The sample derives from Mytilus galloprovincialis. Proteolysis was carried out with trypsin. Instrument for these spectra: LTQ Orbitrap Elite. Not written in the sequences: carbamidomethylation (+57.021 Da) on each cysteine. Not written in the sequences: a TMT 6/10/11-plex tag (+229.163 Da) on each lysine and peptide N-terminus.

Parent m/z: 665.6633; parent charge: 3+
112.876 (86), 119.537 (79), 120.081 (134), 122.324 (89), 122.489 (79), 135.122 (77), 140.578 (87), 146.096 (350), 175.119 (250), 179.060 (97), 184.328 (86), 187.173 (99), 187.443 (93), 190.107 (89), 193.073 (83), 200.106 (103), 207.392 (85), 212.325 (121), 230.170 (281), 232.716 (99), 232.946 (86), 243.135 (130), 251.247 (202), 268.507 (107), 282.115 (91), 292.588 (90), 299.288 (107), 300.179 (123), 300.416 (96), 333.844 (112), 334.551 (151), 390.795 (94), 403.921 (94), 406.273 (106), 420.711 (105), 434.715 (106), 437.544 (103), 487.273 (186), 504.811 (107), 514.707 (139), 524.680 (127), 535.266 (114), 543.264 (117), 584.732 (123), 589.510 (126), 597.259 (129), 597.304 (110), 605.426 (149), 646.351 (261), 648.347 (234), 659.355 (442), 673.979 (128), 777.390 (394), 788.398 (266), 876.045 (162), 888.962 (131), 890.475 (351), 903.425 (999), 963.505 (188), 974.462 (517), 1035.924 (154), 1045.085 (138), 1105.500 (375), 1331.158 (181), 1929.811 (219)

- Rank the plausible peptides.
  {"GVGTDEDAMIEILCSR": "99%"}

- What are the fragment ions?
  175.119  y1
230.170  cleaved tag
535.266  y4
648.347  y5
659.355  b5
777.390  y6
788.398  b6
890.475  y7
903.425  b7
974.462  b8
1105.500  b9